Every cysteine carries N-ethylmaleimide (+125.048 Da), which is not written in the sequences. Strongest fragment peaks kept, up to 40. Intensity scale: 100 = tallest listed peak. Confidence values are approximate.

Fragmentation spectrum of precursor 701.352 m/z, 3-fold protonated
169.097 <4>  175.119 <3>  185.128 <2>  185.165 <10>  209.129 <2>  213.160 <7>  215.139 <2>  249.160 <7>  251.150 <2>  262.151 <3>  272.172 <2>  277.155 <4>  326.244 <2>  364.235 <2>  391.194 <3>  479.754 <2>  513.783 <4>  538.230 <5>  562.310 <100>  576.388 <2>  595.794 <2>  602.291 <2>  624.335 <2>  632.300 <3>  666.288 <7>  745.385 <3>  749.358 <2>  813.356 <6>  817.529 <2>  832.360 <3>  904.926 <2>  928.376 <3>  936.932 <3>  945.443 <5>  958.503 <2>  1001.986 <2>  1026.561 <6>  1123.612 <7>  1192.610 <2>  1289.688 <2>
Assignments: 175.119 is y1, 262.151 is y2, 391.194 is y3, 538.230 is y4, 666.288 is y5, 813.356 is y6, 928.376 is y7, 832.360 is y13^2, 945.443 is y15^2, 1001.986 is y16^2, 213.160 is b2, 326.244 is b3, 576.388 is b5, 817.529 is b7, 1289.688 is b11, 602.291 is y5-CH4SO, 749.358 is y6-CH4SO, 936.932 is y15-NH3^2, 185.165 is a2, 364.235 is internal-LIH
Candidate peptides: {"VLLIHLQENNDFQM(ox)ESR": "very high, 99%"}
Molecular formula: C90H144N26O30S; Matched intensity: 31%; Cleavages seen: 13 of 16; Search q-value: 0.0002; Order not shown by the fragments: L6-Q7, E8-N10

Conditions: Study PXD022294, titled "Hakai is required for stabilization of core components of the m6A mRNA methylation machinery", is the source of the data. Origin (species): Drosophila melanogaster. Experimental condition: strain: S2R+; material: cells; silac mix: Hakai knockdown (heavy) vs lacZ control knockdown (light), forward. The proteins were cleaved with trypsin. Run on Q Exactive Plus, fragmented with HCD.